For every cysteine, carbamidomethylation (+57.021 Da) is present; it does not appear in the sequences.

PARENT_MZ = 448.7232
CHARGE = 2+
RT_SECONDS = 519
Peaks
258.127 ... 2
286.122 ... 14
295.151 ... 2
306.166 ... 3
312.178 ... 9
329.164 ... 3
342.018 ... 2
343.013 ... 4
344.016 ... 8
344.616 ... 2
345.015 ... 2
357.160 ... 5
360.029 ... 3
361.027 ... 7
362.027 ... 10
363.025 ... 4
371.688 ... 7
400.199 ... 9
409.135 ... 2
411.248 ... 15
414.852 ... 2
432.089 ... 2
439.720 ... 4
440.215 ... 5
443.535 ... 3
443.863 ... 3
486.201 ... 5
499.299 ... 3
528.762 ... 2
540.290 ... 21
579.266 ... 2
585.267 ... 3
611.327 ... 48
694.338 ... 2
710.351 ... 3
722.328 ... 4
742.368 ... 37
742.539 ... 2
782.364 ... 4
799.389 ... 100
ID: PGMAEVHR
Certainty: secure, 99%
Mods: none; Calculated monoisotopic mass: 895.4334 Da; Precursor error: -1.8 ppm; From protein: Glutamine-dependent NAD(+) synthetase (nadE, Q1CXA5); Position in protein: 133-140; Protein's organism: Myxococcus xanthus; Precursor neutral mass: 895.432 Da; Termini: one end was not made by the enzyme; Order taken from the database: none
Marked peaks: y2 = 312.178, y3 = 411.248, y4 = 540.290, y5 = 611.327, y5++ = 306.166, y6 = 742.368, y6++ = 371.688, y7 = 799.389, y7++ = 400.199, b3 = 286.122, b4 = 357.160, b5 = 486.201, b6 = 585.267, b7 = 722.328, y2-NH3 = 295.151, y7-NH3 = 782.364, a3 = 258.127, a4 = 329.164, a7 = 694.338, prec-H2O++ = 439.720, prec-NH3++ = 440.215

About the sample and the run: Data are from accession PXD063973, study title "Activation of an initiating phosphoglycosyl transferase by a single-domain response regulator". Taxonomy: Myxococcus xanthus DK 1622. Sample conditions: strain: DK1622 background; material: cells. Enzymatic digestion was performed using trypsin. Spectra were recorded on Orbitrap Exploris 480 using HCD fragmentation.